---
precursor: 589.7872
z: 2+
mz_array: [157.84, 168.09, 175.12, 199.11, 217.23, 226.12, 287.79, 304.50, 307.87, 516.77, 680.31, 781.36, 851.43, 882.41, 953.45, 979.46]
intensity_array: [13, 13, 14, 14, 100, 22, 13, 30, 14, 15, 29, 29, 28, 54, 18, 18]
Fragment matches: y1 at 175.12 | y6 at 680.31 | y7 at 781.36 | y8 at 882.41 | y9 at 953.45 | b3 at 226.12
Best hit: AGPATTTSSETR
Confidence in the match: 90%
Modified residues: none
Monoisotopic mass: 1177.5575 Da
Precursor mass error: +2.0 ppm
Cleavages seen: 5 of 11
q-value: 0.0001
Protein match: Biorientation of chromosomes in cell division protein 1-like 1 (BOD1L1, Q8NFC6)
Organism: Homo sapiens
Measured neutral mass: 1177.560 Da
Residues the ladder does not order: A1-P3, T7-T11

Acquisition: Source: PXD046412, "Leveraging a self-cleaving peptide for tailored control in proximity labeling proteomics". Organism: Homo sapiens. Recorded for this sample: material: cells; extract: streptavidin pull-down of biotinylated proteins. enzyme=trypsin. The instrument was Q Exactive HF. Fragment peaks have been charge-reduced to 1+ wherever their charge could be determined.